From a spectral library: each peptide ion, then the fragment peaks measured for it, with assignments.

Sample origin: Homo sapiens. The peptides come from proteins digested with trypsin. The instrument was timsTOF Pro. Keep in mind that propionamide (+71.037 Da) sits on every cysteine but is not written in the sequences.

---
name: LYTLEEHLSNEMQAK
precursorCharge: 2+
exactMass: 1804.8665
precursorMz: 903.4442
mz: [218.16,247.11,261.15,265.11,273.17,277.16,284.16,290.15,296.08,328.20,331.13,343.13,346.21,360.19,372.23,378.20,385.19,428.05,428.28,457.17,463.29,473.27,477.25,479.24,575.31,585.34,602.32,608.26,620.33,633.33,636.30,637.29,647.34,649.82,652.35,657.34,660.30,669.33,674.33,693.82,706.34,714.85,715.33,721.34,731.35,733.84,734.88,739.35,739.86,742.84,749.31,749.37,750.37,756.38,757.33,757.88,765.37,774.05,781.39,787.32,790.35,797.39,806.97,807.37,809.37,814.90,831.88,838.39,841.40,846.90,858.43,870.39,871.44,873.41,873.85,880.29,886.43,894.45,894.93,896.37,901.37,920.45,921.62,953.38,999.40,999.51,1000.52,1044.48,1057.50,1088.56,1130.57,1187.74,1188.55,1315.58,1315.61,1316.57,1428.64,1460.70,1461.68,1529.73]
intensity: [9,7,11,6,6,15,7,6,6,12,6,6,11,30,6,28,8,6,11,8,7,14,6,6,8,6,6,6,16,8,6,9,6,8,7,12,6,6,7,7,7,30,17,6,10,7,6,6,8,21,6,20,7,6,7,15,32,7,8,7,10,6,6,100,12,6,7,7,13,14,15,7,6,7,9,7,26,36,28,8,6,22,9,6,7,12,13,6,28,7,12,8,6,7,11,13,6,7,10,7]
ann: [null,null,null,null,null,"b2",null,null,null,"y3-H2O",null,null,"y3","b3-H2O",null,"b3",null,null,null,null,null,"b4-H2O","y4",null,null,null,"b5-H2O",null,"b5",null,null,null,null,null,null,null,null,null,null,null,"y12-NH3(2+)","y12(2+)",null,null,"b6-H2O",null,null,null,null,null,null,"b6",null,null,null,null,"y13(2+)",null,null,null,"y7-NH3",null,null,"y7",null,null,null,"y14-NH3(2+)",null,"y14(2+)","a7",null,null,null,null,null,"b7","precursor-H2O(2+)","precursor-NH3(2+)",null,null,"y8",null,null,null,"b8",null,null,"y9",null,null,null,null,"y11",null,null,null,"b12",null,"y13"]
Confidence in the match: secure

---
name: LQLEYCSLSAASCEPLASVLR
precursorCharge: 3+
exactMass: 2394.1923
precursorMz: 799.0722
mz: [229.12,233.17,237.14,242.15,355.24,378.25,379.26,385.19,393.22,439.26,456.20,467.17,474.31,484.28,508.26,539.33,540.78,545.34,545.77,549.35,551.28,554.78,574.80,581.79,600.82,607.25,611.34,612.33,612.35,625.81,625.83,626.31,632.07,640.35,642.35,647.33,647.35,648.35,648.69,649.35,658.42,678.84,700.29,708.37,711.36,715.32,715.86,718.37,736.30,752.89,755.48,763.37,786.82,792.35,793.39,803.37,807.44,812.27,817.90,818.42,821.38,822.41,840.43,841.91,866.96,875.45,884.52,888.45,894.45,903.89,909.41,920.51,923.49,930.00,934.49,938.53,941.44,972.02,972.55,986.45,1002.04,1013.47,1014.18,1020.05,1022.50,1052.49,1052.51,1058.56,1067.53,1076.54,1091.51,1145.60,1147.59,1150.51,1179.58,1216.63,1218.66,1231.57,1250.60,1505.79]
intensity: [5,4,4,4,4,19,5,4,4,4,4,4,17,8,4,5,5,9,5,5,5,19,5,16,4,4,5,4,5,5,4,8,4,8,4,5,5,7,20,7,8,4,7,5,4,4,5,4,4,16,100,4,4,4,5,6,7,4,6,6,8,4,6,5,16,4,24,4,6,4,4,7,5,5,6,6,4,28,5,4,4,4,4,4,6,5,9,12,4,7,5,16,5,9,4,6,5,4,6,8]
ann: [null,null,null,"b2","b3","y7(2+)",null,null,null,null,null,null,"y4","b4",null,null,null,"y5",null,null,null,null,null,null,null,null,null,null,null,null,null,null,null,null,null,"b5",null,null,null,null,"y6","y13-H2O(2+)",null,null,null,null,null,null,null,null,"y7",null,null,null,"precursor-NH3(3+)","b6-H2O",null,null,null,null,"b6",null,null,null,null,null,"y8",null,null,null,null,null,null,null,null,null,null,null,null,null,null,null,null,null,null,null,null,"y9",null,null,"b9-NH3","y10",null,null,"b10","y11",null,null,"b11",null]
Confidence in the match: secure

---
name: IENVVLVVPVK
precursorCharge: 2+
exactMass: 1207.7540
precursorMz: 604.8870
mz: [215.14,227.11,243.14,244.09,251.11,280.13,297.15,298.14,312.15,312.23,313.19,325.15,325.23,342.21,343.16,343.24,357.18,371.16,371.21,379.20,383.30,397.21,406.23,409.22,409.25,411.23,411.30,416.26,424.29,426.22,426.27,428.25,430.24,432.21,442.22,442.30,448.77,456.25,468.24,471.23,482.27,505.28,508.27,508.35,509.25,510.29,523.26,525.34,534.30,538.28,541.37,545.30,548.30,551.33,555.32,559.29,566.34,593.30,624.40,631.31,636.38,637.30,637.36,643.32,654.39,654.46,658.35,668.40,673.36,680.40,721.44,731.38,732.35,735.35,741.43,752.37,753.52,754.41,756.40,779.38,786.45,789.39,790.40,811.43,822.47,852.54,852.59,858.43,863.41,865.41,869.49,894.40,933.52,966.64,982.57,998.55,1023.45,1078.65,1095.67,1106.64]
intensity: [7,5,21,5,4,6,4,5,4,10,13,6,6,4,8,75,45,4,6,5,5,6,4,5,3,10,4,5,3,4,15,13,7,4,8,36,4,26,6,4,4,4,4,4,4,7,11,18,4,7,21,5,6,24,9,12,4,4,10,5,6,13,5,7,14,72,13,6,19,8,5,7,4,7,12,4,100,3,7,5,16,5,9,4,4,6,22,5,10,7,11,8,15,59,5,4,4,4,20,6]
ann: ["a2",null,"b2","int EN",null,null,null,null,null,"int VVL","int NVV","int ENV-H2O","y3-H2O",null,"int ENV","y3","b3",null,null,null,null,null,null,null,null,null,null,null,"y4-H2O",null,"int NVVL","a4",null,null,null,"y4",null,"b4",null,null,null,null,null,null,null,null,null,null,null,"b5-NH3","y5",null,null,null,"b5",null,null,null,null,null,null,null,null,null,null,"y6",null,"b6",null,null,null,null,null,null,null,null,"y7",null,null,null,null,null,null,null,null,null,"y8",null,null,null,null,null,null,"y9",null,null,null,"y10-NH3","y10",null]
Confidence in the match: secure

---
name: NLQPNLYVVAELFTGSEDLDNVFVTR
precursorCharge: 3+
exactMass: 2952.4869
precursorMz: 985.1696
mz: [276.17,280.13,339.17,356.19,375.24,471.76,490.18,515.29,521.29,522.31,556.81,557.31,560.30,562.28,567.29,621.33,621.38,621.84,622.15,625.84,637.85,638.84,663.35,667.32,668.88,677.87,680.37,686.39,687.39,688.38,717.84,718.86,721.38,727.36,735.41,750.32,751.40,751.91,752.41,755.88,755.89,756.39,800.89,802.43,815.43,821.94,822.43,843.42,843.44,850.44,856.92,879.37,886.46,897.46,898.42,903.80,920.41,921.45,925.49,942.50,944.50,949.14,956.43,963.52,963.54,965.52,969.20,979.17,986.86,999.55,1003.02,1025.54,1041.57,1078.55,1080.56,1112.61,1114.62,1133.25,1146.61,1147.64,1187.11,1192.26,1198.60,1207.59,1208.61,1217.12,1241.65,1243.65,1247.67,1248.69,1290.65,1291.15,1294.63,1299.66,1351.64,1353.64,1354.73,1364.70,1452.69,1453.70]
intensity: [15,7,6,70,43,6,10,6,17,100,18,24,5,10,9,25,6,32,5,6,6,5,8,6,6,29,32,5,7,5,5,6,6,21,16,10,6,14,15,8,12,20,8,8,5,5,8,8,15,44,7,7,16,5,6,6,5,7,8,31,5,5,6,10,5,6,5,6,5,10,7,5,31,42,9,9,11,6,6,6,5,6,8,23,9,5,23,6,17,5,7,31,18,13,33,20,14,5,9,13]
ann: ["y2",null,"b3-NH3","b3","y3",null,null,null,null,"y4",null,null,null,null,"b5",null,"y5",null,null,null,null,null,"b6-NH3","y12-H2O(2+)",null,null,"b6","int PNLYVV",null,null,"y13-H2O(2+)",null,null,null,"y6",null,null,null,null,null,null,null,null,null,null,null,null,null,"b7","y7","y15(2+)",null,null,null,null,null,null,"y16(2+)","b8-NH3","b8",null,null,null,"y8",null,null,null,"precursor-H2O(3+)",null,null,null,null,"b9","y9",null,"b10",null,null,null,null,null,null,null,"y10",null,null,"b11",null,null,null,"y23-H2O(2+)","y23-NH3(2+)","y11","y23(2+)","y12",null,"b12",null,"y13","y13 iso1"]
Confidence in the match: secure